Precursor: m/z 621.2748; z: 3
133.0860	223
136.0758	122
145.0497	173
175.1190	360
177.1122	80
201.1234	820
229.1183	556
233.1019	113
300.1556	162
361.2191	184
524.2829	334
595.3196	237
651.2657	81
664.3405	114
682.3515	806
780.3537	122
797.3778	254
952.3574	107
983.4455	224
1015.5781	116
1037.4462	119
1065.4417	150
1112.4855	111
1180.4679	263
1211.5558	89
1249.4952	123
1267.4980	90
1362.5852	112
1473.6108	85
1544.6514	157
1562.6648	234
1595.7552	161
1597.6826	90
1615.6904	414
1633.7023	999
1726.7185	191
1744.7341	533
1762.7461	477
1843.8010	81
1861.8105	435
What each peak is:
m/z 175.1190: y1 +R
m/z 361.2191: y3 +SV
m/z 524.2829: y4 +Y
m/z 595.3196: y5 +A
m/z 682.3515: y6 +S
m/z 797.3778: y7 +D
m/z 983.4455: y9 +GE
m/z 1112.4855: y10 +E
m/z 1211.5558: y11 +V
m/z 1562.6648: y14 +AE[Cation:Ca]I
m/z 1633.7023: y15 +A
m/z 1762.7461: y16 +E
m/z 229.1183: b2 +VE
m/z 300.1556: b3 +A
m/z 651.2657: b6 +AE[Cation:Ca]I
m/z 1065.4417: b10
m/z 1180.4679: b11 +D
m/z 1267.4980: b12 +S
m/z 664.3405: y6-H2O
m/z 780.3537: y7-NH3
m/z 1473.6108: y13-H2O
m/z 1544.6514: y14-H2O
m/z 1615.6904: y15-H2O
m/z 1744.7341: y16-H2O
m/z 1249.4952: b12-H2O
m/z 201.1234: a2
m/z 1037.4462: a10
m/z 1861.8105: parent
m/z 136.0758: Imm-Y
Candidates, best first:
#1 VEAAEIVEGEDSAYSVR with a calcium ion in place of two protons (+37.947 Da); the site is not settled [0.90]
Protein: Filamin-C (FLNC, Q14315)
Protein positions: 2261-2277
Organism: Homo sapiens
Precursor neutral mass: 1860.803 Da

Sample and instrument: The study covers Homo sapiens and Mus musculus. Experimental condition: strain: C2 myotubes; material: myotube lysate pull-down eluate (gel band). The digesting enzyme was trypsin. Measurements were performed with Q Exactive as the instrument. Note that fragments of known charge are reported as if singly charged.